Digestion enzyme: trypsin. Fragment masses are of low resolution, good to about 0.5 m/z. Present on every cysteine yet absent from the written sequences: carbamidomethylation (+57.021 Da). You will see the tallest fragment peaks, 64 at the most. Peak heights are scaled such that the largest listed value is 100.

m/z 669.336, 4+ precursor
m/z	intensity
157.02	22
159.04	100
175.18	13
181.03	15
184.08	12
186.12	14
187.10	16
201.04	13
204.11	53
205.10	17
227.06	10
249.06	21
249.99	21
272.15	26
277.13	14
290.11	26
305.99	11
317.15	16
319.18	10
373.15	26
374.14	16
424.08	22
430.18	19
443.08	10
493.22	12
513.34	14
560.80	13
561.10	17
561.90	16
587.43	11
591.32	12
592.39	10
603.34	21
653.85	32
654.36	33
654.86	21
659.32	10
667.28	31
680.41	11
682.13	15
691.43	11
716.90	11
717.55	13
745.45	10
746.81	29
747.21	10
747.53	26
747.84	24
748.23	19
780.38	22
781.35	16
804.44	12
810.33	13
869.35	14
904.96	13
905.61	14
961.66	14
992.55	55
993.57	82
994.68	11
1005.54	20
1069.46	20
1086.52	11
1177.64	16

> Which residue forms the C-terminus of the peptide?
The residue is lysine (K).

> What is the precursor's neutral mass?
2673.315 Da, from (m/z − 1.00728) × 4.

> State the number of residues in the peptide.
Residues: 23.

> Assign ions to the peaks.
  204.11 y2
  317.15 y3
  680.41 y6
  992.55 y9
  560.80 y10 2+
  653.85 y12 2+
  746.81 y13 2+
  904.96 y16 2+
  277.13 b2
  424.08 b3
  667.28 b5
  780.38 b6
  1069.46 b9
  186.12 y2-H2O
  187.10 y2-NH3
  249.06 a2
  159.04 immonium W

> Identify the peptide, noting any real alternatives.
YLM[+15.9949]WGLSSDLWGEKPNTSYIIGK, confident, 99%

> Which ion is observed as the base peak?
Peak m/z 159.04 -> immonium W: the immonium ion of tryptophan.

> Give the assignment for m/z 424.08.
m/z 424.08 = b3; the first 3 residues (YLM), charge 1+.

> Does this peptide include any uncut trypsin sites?
Zero missed sites.